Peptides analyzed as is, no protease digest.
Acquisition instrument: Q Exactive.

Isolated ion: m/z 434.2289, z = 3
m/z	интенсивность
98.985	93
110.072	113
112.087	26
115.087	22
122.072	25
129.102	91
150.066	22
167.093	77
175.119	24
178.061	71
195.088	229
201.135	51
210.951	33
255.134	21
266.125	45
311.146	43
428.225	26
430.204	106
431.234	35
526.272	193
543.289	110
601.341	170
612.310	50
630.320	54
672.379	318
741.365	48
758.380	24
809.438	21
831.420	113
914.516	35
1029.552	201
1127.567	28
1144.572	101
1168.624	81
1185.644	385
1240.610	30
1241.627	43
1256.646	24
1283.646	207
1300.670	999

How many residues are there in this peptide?
11 residues in total.

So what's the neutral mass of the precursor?
1299.665 Da [(m/z − 1.00728) × 3].

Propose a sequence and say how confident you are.
RDTGLSQPRRD
Match confidence: 0.99

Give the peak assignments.
y9 1029.552
y10 1144.572
b4 430.204
b5 543.289
b6 630.320
b7 758.380
b8++ 428.225
b6-H2O 612.310
precursor 1300.670
immonium R-NH3 112.087

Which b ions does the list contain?
b4, b5, b6, b7 and b8.